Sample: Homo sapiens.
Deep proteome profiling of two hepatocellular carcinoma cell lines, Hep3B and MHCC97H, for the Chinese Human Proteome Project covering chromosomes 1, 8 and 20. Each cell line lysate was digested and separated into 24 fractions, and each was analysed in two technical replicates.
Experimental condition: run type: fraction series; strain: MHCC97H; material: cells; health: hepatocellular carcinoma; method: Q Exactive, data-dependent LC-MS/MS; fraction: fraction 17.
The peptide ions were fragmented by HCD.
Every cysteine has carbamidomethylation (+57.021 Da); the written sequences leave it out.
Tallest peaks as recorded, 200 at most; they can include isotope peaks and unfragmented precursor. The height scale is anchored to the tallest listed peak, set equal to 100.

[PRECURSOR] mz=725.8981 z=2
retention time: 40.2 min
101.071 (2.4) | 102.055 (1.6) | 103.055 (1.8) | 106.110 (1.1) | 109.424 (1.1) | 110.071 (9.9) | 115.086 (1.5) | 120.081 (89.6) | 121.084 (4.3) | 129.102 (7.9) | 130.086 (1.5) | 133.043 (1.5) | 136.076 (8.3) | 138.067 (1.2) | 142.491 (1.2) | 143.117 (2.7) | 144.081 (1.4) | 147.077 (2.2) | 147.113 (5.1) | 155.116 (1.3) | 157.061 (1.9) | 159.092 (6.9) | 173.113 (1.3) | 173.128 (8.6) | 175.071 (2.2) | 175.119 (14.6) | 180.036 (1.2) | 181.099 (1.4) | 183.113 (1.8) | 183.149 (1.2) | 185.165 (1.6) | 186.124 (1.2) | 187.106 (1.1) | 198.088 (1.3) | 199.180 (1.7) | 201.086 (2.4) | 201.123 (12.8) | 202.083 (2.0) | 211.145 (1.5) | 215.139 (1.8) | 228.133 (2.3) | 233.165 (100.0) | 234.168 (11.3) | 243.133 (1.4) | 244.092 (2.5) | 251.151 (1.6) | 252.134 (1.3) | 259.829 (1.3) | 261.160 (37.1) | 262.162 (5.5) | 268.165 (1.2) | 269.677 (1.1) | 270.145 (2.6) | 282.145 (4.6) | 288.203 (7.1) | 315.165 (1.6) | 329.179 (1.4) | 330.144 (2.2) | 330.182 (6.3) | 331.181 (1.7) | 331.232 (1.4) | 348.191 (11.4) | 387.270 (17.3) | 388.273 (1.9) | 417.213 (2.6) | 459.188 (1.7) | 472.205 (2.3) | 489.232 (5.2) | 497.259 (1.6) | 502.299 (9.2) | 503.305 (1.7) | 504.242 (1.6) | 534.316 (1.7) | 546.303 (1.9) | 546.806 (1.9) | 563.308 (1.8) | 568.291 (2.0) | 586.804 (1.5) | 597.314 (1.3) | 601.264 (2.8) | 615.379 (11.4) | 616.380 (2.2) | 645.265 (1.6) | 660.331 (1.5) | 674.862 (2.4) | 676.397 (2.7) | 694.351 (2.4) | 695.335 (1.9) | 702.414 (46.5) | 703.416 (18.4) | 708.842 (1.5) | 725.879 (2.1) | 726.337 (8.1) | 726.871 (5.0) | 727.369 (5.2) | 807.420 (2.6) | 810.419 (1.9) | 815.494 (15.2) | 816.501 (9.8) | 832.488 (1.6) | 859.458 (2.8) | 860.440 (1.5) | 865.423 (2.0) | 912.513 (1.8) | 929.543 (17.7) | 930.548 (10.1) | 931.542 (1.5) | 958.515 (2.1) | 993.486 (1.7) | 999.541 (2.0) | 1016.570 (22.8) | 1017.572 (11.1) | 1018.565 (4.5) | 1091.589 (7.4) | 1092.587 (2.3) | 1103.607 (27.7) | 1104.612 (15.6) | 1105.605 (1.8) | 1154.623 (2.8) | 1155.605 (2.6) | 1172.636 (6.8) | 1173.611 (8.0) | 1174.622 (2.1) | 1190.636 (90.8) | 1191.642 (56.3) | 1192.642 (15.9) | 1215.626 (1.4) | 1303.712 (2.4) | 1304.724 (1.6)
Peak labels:
- 175.119: y1
- 288.203: y2
- 387.270: y3
- 502.299: y4
- 615.379: y5
- 702.414: y6
- 815.494: y7
- 929.543: y8
- 1016.570: y9
- 1103.607: y10
- 1190.636: y11
- 1303.712: y12
- 261.160: b2
- 348.191: b3
- 912.513: y8-17
- 999.541: y9-17
- 1172.636: y11-18
- 1173.611: y11-17
- 330.182: b3-18
- 417.213: b4-18
- 504.242: b5-18
- 233.165: a2
- 147.077: int. SS-28
- 157.061: int. SS-18
- 173.128: int. LS-28
- 175.071: int. SS
- 183.113: int. LS-18
- 201.123: int. LS
- 202.083: int. SN
- 228.133: int. NL
- 315.165: int. SNL
- 120.081: imm. F
- 121.084: imm. F+i
- 234.168: a2+i
- 262.162: b2+i
- 388.273: y3+i
- 503.305: y4+i
- 616.380: y5+i
- 703.416: y6+i
- 816.501: y7+i
- 930.548: y8+i
- 1017.572: y9+i
- 1104.612: y10+i
- 1105.605: y10+2i
- 1174.622: y11-17+i
- 1191.642: y11+i
- 1192.642: y11+2i
- 1304.724: y12+i
Best match: FLSSSNLSLDVLR
Match probability: 0.99
Formula: C64H107N17O21 | Monoisotopic mass: 1449.7827 Da | Matched intensity: 79% | Cleavages seen: 12 of 12 | Organism: Homo sapiens | Order taken from the database: none